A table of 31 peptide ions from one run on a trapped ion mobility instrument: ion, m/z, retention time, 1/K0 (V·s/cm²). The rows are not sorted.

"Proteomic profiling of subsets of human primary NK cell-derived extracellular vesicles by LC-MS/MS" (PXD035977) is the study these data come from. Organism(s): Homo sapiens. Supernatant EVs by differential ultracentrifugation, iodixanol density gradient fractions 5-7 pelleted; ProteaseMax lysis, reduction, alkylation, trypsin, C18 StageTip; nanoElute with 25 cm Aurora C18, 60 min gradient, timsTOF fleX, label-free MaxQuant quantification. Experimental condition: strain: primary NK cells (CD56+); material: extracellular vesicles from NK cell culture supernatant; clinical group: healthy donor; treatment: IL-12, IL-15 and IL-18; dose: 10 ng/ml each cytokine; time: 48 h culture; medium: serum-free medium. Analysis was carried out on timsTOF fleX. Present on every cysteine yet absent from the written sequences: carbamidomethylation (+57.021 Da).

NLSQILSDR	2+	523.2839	23.7	0.863
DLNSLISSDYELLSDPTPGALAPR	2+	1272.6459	57.6	1.268
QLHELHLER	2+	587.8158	9.9	0.928
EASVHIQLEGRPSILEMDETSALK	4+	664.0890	34.3	0.967
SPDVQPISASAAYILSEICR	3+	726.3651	55.1	1.005
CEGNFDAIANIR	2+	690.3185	27.2	0.953
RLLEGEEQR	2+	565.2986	8.2	0.894
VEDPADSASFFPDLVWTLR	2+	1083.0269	59.1	1.203
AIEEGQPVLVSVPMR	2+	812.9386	32.3	1.062
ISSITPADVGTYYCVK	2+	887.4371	31.4	1.101
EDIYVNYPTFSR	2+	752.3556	31.0	1.013
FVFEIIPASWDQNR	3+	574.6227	51.8	0.865
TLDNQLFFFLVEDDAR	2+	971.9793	57.8	1.148
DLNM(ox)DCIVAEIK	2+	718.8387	30.8	0.993
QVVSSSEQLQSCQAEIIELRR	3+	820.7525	27.0	0.947
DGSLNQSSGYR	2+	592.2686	9.2	0.865
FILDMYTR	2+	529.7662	34.0	0.869
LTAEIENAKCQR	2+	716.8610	9.6	0.999
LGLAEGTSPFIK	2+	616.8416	30.7	0.930
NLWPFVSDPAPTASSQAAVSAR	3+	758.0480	42.4	1.021
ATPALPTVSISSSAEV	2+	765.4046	40.1	1.046
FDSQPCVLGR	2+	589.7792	18.7	0.880
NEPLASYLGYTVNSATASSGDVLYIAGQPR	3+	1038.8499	53.3	1.249
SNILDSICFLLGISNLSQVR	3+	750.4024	65.3	1.024
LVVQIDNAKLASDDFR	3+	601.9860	30.1	0.879
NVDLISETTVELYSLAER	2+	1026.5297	57.0	1.183
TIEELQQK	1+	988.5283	10.4	1.279
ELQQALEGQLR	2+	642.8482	23.7	0.919
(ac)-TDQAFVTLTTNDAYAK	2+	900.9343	40.7	1.164
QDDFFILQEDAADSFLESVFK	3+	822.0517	65.2	1.004
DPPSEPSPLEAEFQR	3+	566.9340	29.9	0.859